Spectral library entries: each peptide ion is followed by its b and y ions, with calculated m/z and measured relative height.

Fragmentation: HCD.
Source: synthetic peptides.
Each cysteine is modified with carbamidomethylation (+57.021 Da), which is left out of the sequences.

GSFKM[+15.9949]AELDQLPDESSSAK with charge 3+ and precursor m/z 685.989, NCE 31
- 145.061=1 = b2
- 147.113=5 = y1
- 218.150=2 = y2
- 305.182=2 = y3
- 384.173=4 = b7^2+
- 392.214=4 = y4
- 410.688=35 = y8^2+
- 420.224=1 = b4
- 467.230=2 = y9^2+
- 479.246=6 = y5
- 498.229=6 = b9^2+
- 562.258=2 = b10^2+
- 608.289=12 = y6
- 638.297=6 = b6
- 723.316=9 = y7
- 767.339=14 = b7
- 820.368=100 = y8
- 880.423=11 = b8
- 933.452=8 = y9
- 995.450=10 = b9
- 1061.511=2 = y10
- 1123.509=9 = b10
- 1236.593=2 = b11

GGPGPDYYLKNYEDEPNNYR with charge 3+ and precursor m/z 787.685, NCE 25
- 115.050=1 = b2
- 175.119=3 = y1
- 212.103=11 = b3
- 269.124=45 = b4
- 332.164=24 = y5^2+
- 338.182=5 = y2
- 366.177=3 = b5
- 452.225=3 = y3
- 481.204=6 = b6
- 518.720=2 = y8^2+
- 524.759=3 = b10^2+
- 566.268=4 = y4
- 581.780=5 = b11^2+
- 600.252=6 = y9^2+
- 644.267=9 = b7
- 657.273=2 = y10^2+
- 663.312=100 = b12^2+
- 663.321=100 = y5
- 721.321=22 = y11^2+
- 727.833=13 = b13^2+
- 777.863=14 = y12^2+
- 785.346=13 = b14^2+
- 792.363=31 = y6
- 807.331=5 = b8
- 849.868=13 = b15^2+
- 859.394=20 = y13^2+
- 907.390=53 = y7
- 920.415=17 = b9
- 940.926=28 = y14^2+
- 998.440=8 = y15^2+
- 1036.433=36 = y8
- 1046.966=96 = y16^2+
- 1075.477=50 = y17^2+
- 1124.003=5 = y18^2+
- 1162.553=4 = b11
- 1199.496=9 = y9
- 1313.539=10 = y10
- 1325.616=3 = b12
- 1698.728=2 = b15

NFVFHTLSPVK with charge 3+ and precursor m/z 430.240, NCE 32
- 147.113=100 = y1
- 172.121=10 = y3^2+
- 215.637=4 = y4^2+
- 246.181=19 = y2
- 262.119=14 = b2
- 322.703=1 = y6^2+
- 343.234=80 = y3
- 361.187=7 = b3
- 391.232=100 = y7^2+
- 430.266=84 = y4
- 464.766=82 = y8^2+
- 514.300=24 = y9^2+
- 543.350=29 = y5
- 587.835=4 = y10^2+
- 644.398=99 = y6
- 781.457=28 = y7
- 928.525=10 = y8
- 946.478=1 = b8